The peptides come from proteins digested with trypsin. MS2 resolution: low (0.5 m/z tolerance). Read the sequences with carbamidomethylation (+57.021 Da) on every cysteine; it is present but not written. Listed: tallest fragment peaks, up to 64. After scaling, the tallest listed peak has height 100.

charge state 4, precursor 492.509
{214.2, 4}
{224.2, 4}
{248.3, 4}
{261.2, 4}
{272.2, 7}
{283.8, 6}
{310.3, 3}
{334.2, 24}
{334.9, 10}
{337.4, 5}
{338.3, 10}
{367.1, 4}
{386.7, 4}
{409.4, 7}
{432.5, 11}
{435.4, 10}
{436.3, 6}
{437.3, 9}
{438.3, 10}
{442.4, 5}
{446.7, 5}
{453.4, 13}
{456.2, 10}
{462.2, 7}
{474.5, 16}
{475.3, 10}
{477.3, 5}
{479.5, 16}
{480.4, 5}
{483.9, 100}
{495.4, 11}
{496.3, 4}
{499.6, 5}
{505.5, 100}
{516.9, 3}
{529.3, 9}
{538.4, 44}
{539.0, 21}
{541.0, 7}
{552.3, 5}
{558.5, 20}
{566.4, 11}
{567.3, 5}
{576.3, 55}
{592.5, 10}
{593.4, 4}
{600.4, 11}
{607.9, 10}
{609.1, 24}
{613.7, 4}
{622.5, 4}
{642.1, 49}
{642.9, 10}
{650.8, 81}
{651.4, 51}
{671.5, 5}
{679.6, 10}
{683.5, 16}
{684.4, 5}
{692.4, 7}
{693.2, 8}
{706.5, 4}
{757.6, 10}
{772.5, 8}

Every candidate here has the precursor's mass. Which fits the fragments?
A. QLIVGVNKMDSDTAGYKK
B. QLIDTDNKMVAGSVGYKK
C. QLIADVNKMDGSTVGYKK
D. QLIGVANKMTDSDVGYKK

Answer: A
The b and y ions that match come to 20 for A, 8 for B, 11 for C and 11 for D.

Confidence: 99%
Peaks accounted for: 438.3 = y3, 495.4 = y4, 566.4 = y5, 334.2 = y6++, 435.4 = y8++, 558.5 = y10++, 622.5 = y11++, 679.6 = y12++, 453.4 = y12+++, 757.6 = y14++, 505.5 = y14+++, 538.4 = y15+++, 576.3 = y16+++, 650.8 = b12++, 477.3 = y4-H2O, 224.2 = b2-H2O, 338.3 = b3-NH3, 437.3 = b4-NH3, 592.5 = b6-H2O, 706.5 = b7-H2O, 642.1 = b12-H2O++, 214.2 = a2, 607.9 = b17+++ or y17-H2O+++, 496.3 = y4 M+1, 567.3 = y5 M+1